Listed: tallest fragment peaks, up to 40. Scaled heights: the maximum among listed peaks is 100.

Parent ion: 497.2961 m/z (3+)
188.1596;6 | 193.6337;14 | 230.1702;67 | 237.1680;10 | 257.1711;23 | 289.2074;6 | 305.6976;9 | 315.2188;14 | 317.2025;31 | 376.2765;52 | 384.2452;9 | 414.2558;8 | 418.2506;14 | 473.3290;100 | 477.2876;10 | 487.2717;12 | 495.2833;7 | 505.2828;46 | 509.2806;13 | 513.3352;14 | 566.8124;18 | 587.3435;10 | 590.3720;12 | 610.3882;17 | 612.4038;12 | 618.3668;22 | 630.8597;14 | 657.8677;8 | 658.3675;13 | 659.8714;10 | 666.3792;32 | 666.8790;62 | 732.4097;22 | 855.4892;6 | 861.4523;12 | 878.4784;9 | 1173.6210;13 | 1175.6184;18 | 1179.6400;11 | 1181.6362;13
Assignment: [+229.1629]-STSLNERPK[+229.1629]
Confidence: 99%
Lower-ranked matches: none close
PTMs: a TMT 6/10/11-plex tag on the N-terminus and a TMT 6/10/11-plex tag on K9
Formula: C58[13C]8H114N16[15N]2O20
Calculated mass: 1488.8666 Da
Mass error: -0.1 ppm
Matched intensity: 59%
Bond coverage: 8 of 8
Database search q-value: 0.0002
Species: Rattus norvegicus
Observed mass: 1488.866 Da
Residues the ladder does not order: none
Peak assignments:
mz,ion
376.2765,y1 +K[+229.1629]
473.3290,y2 +P
237.1680,y2^2
315.2188,y3^2 +R
587.3435,y8^2
317.2025,b1 +[+229.1629]-S
418.2506,b2 +T
505.2828,b3 +S
618.3668,b4 +L
732.4097,b5 +N
861.4523,b6 +E
509.2806,b7^2 +R
612.4038,y3-17
855.4892,y5-17
487.2717,b3-18
289.2074,a1
477.2876,a3
590.3720,a4
230.1702,intact tag

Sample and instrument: This one is from Rattus norvegicus. The sample: material: whole brain. enzyme=trypsin. Which instrument and fragmentation? Orbitrap Fusion and HCD.